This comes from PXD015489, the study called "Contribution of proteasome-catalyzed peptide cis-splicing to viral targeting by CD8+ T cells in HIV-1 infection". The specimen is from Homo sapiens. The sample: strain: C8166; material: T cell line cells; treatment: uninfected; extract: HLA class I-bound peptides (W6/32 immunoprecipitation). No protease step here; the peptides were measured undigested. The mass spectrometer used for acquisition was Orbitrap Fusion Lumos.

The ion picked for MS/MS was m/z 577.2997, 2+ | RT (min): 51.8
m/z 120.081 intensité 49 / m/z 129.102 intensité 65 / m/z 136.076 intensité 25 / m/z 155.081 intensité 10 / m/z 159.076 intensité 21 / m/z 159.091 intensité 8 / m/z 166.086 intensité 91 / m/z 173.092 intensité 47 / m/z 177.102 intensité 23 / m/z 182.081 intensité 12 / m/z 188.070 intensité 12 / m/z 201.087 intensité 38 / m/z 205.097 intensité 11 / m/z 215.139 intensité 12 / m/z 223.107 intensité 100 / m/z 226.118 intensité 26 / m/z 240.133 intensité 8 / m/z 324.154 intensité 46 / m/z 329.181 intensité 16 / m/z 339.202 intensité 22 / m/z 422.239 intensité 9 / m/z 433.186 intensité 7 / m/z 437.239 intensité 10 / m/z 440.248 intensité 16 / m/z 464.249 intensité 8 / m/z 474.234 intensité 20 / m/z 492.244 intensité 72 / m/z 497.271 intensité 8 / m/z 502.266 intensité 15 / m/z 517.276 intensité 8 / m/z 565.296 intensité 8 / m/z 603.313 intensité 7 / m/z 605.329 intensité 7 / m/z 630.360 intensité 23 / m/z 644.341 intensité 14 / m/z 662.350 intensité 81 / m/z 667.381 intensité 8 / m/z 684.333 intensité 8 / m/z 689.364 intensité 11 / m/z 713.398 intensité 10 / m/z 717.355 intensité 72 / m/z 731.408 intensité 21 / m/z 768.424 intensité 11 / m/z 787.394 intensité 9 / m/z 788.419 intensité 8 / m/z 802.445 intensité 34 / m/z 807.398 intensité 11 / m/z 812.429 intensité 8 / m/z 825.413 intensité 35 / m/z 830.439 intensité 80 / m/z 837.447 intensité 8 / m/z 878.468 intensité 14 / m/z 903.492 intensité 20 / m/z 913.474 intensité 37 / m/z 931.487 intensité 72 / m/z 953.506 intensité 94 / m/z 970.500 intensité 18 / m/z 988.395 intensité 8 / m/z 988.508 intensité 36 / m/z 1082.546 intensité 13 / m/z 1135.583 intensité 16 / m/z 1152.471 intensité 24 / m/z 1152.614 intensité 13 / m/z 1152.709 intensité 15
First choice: AEKYPQLTGF (99%)
Modified residues: none
Intensity explained: 78%
Cleavages seen: 9 of 9
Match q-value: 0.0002
Observed mass: 1152.585 Da
Order not fixed by the main ion series: none
Explained peaks:
imm. F	120.08
imm. Y	136.08
int(TG)	159.08
y1	166.09
a2	173.09
b2	201.09
y2-H2O	205.10
int(LT)	215.14
y2	223.11
int(PQ)	226.12
y3	324.15
b3	329.18
int(PQL)	339.20
y4	437.24
int(PQLT)	440.25
a4	464.25
b4-H2O	474.23
b4	492.24
int(PQLTG)	497.27
int(YPQL)	502.27
int(KYPQ)	517.28
y5	565.30
y6-H2O	644.34
y6	662.35
a6	689.36
b6	717.36
a7	802.45
y7-H2O	807.40
b7-H2O	812.43
y7	825.41
b7	830.44
a8	903.49
b8-H2O	913.47
b8	931.49
y8	953.51
b9-H2O	970.50
b9	988.51
y9	1082.55